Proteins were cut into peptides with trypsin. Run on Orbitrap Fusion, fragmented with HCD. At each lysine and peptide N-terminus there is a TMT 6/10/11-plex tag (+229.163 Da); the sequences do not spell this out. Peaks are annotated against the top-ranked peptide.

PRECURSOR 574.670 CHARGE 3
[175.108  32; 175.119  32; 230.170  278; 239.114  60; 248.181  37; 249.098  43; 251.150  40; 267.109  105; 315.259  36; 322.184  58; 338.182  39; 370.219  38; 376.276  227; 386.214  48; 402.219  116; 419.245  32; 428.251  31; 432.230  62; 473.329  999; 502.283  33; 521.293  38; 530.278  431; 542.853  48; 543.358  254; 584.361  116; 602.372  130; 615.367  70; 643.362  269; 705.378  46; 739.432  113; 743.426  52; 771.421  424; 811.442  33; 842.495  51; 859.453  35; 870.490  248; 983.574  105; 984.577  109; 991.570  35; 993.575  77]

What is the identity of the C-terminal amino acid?
The residue is lysine (K).

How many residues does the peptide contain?
It has 11 residues.

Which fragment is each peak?
y1 +K 376.28
y2 +P 473.33
y3 +E 602.37
y4 +H 739.43
y4^2+ 370.22
b2 +GD 402.22
b3 +Q 530.28
b4 +I 643.36
b5 +Q 771.42
b6 +V 870.49
b7 +I 983.57
y3-H2O 584.36
a3 502.28
a4 615.37
a5 743.43
a6 842.50
internal-HE-CO 239.11
internal-HE-H2O 249.10
internal-IH 251.15
internal-HE 267.11
whole tag 230.17
b7 isotope 984.58

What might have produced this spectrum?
{"GDQIQVIHEPK": 0.99}